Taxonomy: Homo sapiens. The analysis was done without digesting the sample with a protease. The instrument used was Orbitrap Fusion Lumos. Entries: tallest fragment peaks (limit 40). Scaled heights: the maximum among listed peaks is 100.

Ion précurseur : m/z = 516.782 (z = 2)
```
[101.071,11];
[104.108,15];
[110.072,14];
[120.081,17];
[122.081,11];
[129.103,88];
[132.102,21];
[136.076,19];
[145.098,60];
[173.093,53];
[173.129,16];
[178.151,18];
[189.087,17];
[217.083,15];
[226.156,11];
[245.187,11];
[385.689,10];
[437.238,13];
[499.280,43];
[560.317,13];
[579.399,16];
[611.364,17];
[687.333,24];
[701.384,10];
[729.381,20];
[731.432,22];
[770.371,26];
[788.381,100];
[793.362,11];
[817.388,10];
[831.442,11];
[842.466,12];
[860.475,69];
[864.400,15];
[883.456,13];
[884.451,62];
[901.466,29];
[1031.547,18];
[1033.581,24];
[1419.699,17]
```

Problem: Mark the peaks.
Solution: 132.102 (y1) | 245.187 (y2) | 731.432 (y6) | 860.475 (y7) | 173.093 (b2) | 687.333 (b6) | 788.381 (b7) | 901.466 (b8) | 842.466 (y7-H2O) | 770.371 (b7-H2O) | 385.689 (b7-H2O(2+)) | 883.456 (b8-H2O) | 145.098 (a2) | 101.071 (Imm-Q)

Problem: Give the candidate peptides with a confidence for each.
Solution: TAEEKQTLL (prob. 0.99)

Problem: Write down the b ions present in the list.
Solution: b2, b6, b7 and b8.

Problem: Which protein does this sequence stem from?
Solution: Cilia- and flagella-associated protein 36 (CFAP36, Q96G28), residues 318 to 326.

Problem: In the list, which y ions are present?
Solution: y1, y2, y6 and y7.

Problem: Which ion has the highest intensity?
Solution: The ion b7 gives the peak at m/z 788.381; it corresponds to the first 7 residues (TAEEKQT), charge 1+.